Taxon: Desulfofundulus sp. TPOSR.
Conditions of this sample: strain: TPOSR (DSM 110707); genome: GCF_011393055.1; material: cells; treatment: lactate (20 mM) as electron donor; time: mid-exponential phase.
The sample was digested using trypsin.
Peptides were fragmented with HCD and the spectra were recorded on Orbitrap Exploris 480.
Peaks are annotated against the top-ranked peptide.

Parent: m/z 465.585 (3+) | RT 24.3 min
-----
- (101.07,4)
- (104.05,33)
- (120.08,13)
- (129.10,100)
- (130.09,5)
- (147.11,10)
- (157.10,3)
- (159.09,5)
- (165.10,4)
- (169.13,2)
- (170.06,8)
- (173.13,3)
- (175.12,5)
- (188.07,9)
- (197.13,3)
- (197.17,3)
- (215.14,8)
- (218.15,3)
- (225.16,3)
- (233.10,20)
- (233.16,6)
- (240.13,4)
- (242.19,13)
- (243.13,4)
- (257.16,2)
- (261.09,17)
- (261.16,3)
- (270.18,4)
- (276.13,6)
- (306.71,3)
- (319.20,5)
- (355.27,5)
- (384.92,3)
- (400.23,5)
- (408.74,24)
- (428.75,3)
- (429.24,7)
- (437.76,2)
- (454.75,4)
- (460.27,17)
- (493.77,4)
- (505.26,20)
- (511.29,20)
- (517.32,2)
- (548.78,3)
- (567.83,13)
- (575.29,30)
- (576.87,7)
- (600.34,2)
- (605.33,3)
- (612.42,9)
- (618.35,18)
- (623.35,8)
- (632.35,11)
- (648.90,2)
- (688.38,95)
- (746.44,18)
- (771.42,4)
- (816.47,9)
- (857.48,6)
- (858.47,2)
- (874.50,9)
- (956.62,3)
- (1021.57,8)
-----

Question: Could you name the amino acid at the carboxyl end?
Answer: Lysine, written K.

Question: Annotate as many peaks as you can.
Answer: 147.11 = y1 +K | 218.15 = y2 +A | 319.20 = y3 +T | 505.26 = y5 +GE | 618.35 = y6 +I | 746.44 = y7 +K | 874.50 = y8 +Q | 437.76 = y8++ | 1021.57 = y9 +F | 511.29 = y9++ | 567.83 = y10++ +I | 632.35 = y11++ +E | 261.09 = b2 +ME | 129.10 = y1-H2O | 130.09 = y1-NH3 | 600.34 = y6-H2O | 857.48 = y8-NH3 | 428.75 = y8-H2O++ | 429.24 = y8-NH3++ | 623.35 = y11-H2O++ | 233.10 = a2 | 517.32 = int. IFQK | 101.07 = immonium Q | 104.05 = immonium M | 120.08 = immonium F

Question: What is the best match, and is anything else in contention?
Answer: MEIFQKIGETAK, 99%

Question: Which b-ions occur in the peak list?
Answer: b2.

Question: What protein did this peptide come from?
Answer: Zinc ribbon domain-containing protein (GFC01_01490, A0A6N7IM12, Desulfofundulus thermobenzoicus), residues 1 to 12; it is shared, with other genes numbering 1.

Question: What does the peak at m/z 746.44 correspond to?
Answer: The m/z 746.44 peak is y7, meaning the last 7 residues (KIGETAK), charge 1+.